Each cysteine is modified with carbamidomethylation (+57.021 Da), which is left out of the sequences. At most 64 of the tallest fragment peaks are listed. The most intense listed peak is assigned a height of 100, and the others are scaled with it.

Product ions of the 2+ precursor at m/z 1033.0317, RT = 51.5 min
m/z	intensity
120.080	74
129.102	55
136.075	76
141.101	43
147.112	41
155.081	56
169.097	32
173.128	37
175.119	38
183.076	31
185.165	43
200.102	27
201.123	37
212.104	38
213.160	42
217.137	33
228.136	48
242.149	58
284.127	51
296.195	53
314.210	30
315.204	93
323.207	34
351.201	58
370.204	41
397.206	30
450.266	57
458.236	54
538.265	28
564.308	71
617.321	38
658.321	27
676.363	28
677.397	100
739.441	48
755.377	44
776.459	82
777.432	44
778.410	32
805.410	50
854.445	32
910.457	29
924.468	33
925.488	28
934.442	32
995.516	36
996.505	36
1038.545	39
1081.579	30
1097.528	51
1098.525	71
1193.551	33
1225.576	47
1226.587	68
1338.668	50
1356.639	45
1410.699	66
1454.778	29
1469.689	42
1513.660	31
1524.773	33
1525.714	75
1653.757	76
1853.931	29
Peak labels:
136.075	Y immonium
120.080	F immonium
1226.587	y10 isotope
458.236	y4
296.195	b3-H2O
1097.528	y9
805.410	y7
1338.668	y11
1225.576	y10
185.165	a2
213.160	b2
175.119	y1
314.210	b3
397.206	IGPE internal
First choice: IVTVQDALQYESFIGPER
Estimated confidence: 0.90
Elemental formula: C93H145N23O30
Precursor mass error: -1.9 ppm
Matched intensity: 24%
Taxon: Mus musculus
Cleavage: one end was not made by the enzyme

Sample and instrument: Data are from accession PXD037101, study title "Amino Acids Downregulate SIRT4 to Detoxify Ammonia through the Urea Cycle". Species: Mus musculus. The sample: material: liver; extract: carbamyl-lysine peptide immunoenrichment. Protein cleavage by trypsin. For these measurements the instrument was Orbitrap Fusion Lumos and fragmentation was done by HCD.